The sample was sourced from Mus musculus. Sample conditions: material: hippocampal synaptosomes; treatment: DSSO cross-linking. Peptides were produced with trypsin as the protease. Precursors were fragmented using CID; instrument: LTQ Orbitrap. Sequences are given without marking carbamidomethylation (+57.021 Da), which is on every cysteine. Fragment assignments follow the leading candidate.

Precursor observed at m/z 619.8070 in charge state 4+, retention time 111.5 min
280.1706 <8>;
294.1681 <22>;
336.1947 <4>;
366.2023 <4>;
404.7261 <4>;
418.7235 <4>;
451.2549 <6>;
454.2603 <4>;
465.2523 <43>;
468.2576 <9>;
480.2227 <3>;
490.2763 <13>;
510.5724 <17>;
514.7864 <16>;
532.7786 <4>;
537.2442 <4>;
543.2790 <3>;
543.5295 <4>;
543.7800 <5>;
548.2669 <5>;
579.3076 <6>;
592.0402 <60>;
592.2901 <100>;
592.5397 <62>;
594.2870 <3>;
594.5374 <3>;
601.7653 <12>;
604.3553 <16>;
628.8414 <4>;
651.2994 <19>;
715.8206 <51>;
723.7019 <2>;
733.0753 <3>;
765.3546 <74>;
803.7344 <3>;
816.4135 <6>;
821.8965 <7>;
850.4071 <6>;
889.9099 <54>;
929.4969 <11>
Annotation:
ion	m/z
y8++	480.22
y9++	537.24
y10++	601.77
y11++	651.30
y12++	715.82
y13++	765.35
y13+++	510.57
y14++	821.90
y14+++	548.27
y15++	850.41
b4	490.28
b5++	294.17
b7-H2O	816.41
b8-H2O	929.50
b8-H2O++	465.25
b9-H2O++	514.79
b10-H2O++	579.31
b11-H2O++	628.84
Assignment: GRLYPW[Trp->Kynurenin]GIVEVENPGHCDFVK
Probability: 0.90
Modified residues: oxidation to kynurenine on W6 | Precursor mass error: -0.7 ppm | Cleavages seen: 10 of 20 | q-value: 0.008 | Protein: Septin-4 (Septin4, P28661) | Taxon: Mus musculus | Measured neutral mass: 2475.199 Da | Order taken from the database: G1-Y4, P14-K21